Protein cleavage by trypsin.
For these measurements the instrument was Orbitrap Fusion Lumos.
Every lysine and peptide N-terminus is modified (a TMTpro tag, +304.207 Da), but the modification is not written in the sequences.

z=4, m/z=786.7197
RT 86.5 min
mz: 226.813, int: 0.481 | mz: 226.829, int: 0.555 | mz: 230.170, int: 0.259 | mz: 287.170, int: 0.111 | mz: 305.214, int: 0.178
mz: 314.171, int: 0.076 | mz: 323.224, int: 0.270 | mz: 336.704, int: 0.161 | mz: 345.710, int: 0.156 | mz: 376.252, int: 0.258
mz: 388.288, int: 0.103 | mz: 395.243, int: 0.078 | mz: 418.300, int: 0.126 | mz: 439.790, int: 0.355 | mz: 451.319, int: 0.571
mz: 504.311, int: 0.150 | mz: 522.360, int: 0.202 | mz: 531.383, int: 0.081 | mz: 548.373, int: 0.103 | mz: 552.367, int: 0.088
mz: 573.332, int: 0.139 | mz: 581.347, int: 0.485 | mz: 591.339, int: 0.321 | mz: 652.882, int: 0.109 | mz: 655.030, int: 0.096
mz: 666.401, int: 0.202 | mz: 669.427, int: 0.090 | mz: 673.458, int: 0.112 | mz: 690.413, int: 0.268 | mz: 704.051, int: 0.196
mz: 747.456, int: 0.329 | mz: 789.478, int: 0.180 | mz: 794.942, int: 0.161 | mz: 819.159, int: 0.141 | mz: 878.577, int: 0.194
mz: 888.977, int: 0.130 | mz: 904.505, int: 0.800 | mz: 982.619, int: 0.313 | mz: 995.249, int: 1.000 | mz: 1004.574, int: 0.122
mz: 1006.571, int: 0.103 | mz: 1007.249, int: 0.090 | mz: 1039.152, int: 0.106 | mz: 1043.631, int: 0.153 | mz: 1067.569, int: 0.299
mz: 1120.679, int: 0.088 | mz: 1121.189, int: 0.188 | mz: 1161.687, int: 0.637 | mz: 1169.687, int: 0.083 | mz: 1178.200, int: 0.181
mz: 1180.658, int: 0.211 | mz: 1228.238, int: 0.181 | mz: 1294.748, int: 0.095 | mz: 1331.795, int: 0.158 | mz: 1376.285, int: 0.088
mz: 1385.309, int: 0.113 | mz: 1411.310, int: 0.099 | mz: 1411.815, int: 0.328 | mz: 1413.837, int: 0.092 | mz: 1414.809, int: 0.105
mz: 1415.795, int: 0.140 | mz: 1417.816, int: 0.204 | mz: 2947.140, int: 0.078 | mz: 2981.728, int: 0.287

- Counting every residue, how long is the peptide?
  Residues: 21.

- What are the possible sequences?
  AQSVVDYLISKGIPADKISAR, very high

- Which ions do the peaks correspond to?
  305.214 -> intact tag, 314.171 -> internal VVD, 376.252 -> b1, 439.790 -> y5^2+, 504.311 -> b2, 573.332 -> b3-H2O, 581.347 -> y8^2+, 591.339 -> b3, 666.401 -> y10^2+, 690.413 -> b4, 747.456 -> y15^3+, 789.478 -> b5, 878.577 -> y5, 904.505 -> b6, 982.619 -> y13^2+, 1039.152 -> y14^2+, 1067.569 -> b7, 1120.679 -> y15^2+, 1121.189 -> y15^2+ 13C, 1161.687 -> y8, 1169.687 -> y16-NH3^2+, 1178.200 -> y16^2+, 1180.658 -> b8, 1331.795 -> y10, 1376.285 -> y20-NH3^2+

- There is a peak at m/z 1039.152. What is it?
  The ion y14^2+ gives the peak at m/z 1039.152; it corresponds to the last 14 residues (LISKGIPADKISAR), charge 2+.